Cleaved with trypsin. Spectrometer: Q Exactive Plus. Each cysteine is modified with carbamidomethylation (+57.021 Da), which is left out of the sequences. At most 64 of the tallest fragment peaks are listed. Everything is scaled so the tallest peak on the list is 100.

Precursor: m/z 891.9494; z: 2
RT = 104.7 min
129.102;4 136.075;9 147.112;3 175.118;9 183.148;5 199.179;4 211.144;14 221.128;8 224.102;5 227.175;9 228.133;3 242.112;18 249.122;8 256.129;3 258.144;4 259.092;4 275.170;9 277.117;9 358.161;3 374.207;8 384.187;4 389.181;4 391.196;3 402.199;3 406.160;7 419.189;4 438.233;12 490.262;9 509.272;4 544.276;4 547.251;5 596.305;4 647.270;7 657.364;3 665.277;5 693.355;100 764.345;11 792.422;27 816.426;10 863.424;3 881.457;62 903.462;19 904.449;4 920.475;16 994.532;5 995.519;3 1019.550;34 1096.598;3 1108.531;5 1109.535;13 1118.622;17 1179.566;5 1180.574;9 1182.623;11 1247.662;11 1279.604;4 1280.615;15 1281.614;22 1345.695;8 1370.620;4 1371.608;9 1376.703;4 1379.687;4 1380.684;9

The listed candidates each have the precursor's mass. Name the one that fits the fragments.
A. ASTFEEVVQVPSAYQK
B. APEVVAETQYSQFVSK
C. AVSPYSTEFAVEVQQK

Option A.

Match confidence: 99%
Peak identities:
147.112 y1
275.170 y2
438.233 y3
509.272 y4
596.305 y5
693.355 y6
792.422 y7
920.475 y8
1019.550 y9
1118.622 y10
1247.662 y11
1376.703 y12
665.277 b6
764.345 b7
129.102 y1-H2O
258.144 y2-NH3
903.462 y8-NH3
242.112 b3-H2O
389.181 b4-H2O
647.270 b6-H2O
221.128 int. TF-CO
228.133 int. VQ
249.122 int. TF
256.129 int. PSA
259.092 int. EE
277.117 int. FE
358.161 int. EEV
406.160 int. FEE
419.189 int. PSAY
547.251 int. PSAYQ
136.075 imm. Y